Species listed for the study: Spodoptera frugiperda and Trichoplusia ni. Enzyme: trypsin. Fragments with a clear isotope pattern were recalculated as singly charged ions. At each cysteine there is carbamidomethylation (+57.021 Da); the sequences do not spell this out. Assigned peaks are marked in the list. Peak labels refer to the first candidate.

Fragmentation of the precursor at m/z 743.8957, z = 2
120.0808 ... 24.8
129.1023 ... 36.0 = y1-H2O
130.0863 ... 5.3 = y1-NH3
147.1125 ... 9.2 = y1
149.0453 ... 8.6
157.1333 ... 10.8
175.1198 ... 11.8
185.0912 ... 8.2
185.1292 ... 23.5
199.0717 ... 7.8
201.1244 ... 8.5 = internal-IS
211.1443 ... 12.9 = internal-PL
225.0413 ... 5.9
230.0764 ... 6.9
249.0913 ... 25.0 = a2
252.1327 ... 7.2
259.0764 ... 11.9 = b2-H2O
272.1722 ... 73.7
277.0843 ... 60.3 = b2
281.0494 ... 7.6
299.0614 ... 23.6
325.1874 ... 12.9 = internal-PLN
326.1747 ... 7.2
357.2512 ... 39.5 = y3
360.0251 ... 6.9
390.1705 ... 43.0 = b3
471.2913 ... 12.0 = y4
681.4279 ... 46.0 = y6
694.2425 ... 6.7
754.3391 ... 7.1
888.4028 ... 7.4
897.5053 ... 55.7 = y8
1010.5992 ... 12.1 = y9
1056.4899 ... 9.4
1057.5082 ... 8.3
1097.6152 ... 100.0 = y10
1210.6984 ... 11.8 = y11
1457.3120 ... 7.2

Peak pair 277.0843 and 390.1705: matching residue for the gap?
The separation is 113.0862, consistent with leucine or isoleucine (L/I) at residue mass 113.0841.

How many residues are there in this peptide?
It contains 13 residues.

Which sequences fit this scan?
1. M(+15.99)EISLSEPLNPIK [99%]